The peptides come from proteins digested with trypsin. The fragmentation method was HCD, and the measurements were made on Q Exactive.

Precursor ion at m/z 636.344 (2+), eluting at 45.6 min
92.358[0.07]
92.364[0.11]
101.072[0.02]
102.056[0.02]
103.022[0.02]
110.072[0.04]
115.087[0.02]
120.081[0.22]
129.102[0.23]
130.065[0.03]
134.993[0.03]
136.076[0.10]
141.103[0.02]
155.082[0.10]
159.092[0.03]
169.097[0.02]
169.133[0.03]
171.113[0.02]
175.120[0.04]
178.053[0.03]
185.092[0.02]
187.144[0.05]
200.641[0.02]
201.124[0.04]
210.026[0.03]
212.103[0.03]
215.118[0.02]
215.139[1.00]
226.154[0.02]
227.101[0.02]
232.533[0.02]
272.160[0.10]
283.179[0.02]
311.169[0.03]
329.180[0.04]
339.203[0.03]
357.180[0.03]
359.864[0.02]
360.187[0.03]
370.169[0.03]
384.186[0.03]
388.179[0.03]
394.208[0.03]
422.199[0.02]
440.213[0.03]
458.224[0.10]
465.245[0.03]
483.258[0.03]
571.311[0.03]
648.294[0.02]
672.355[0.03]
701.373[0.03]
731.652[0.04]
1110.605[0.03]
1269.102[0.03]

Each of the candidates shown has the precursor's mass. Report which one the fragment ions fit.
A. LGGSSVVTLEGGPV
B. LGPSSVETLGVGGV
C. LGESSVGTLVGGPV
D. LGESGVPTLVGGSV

Choose A, LGGSSVVTLEGGPV. Matched b and y ions stand at 7 for A, 1 for B, 4 for C and 1 for D.

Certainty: high
Peak labels: 102.06: imm E, 155.08: int(GP), 171.11: b2, 201.12: int(VT), 212.10: int(GGP), 215.14: y2, 272.16: y3, 311.17: y4-H2O, 329.18: y4, 384.19: b5-H2O, 440.21: y5-H2O, 458.22: y5, 483.26: b6-H2O, 571.31: y6, 672.36: y7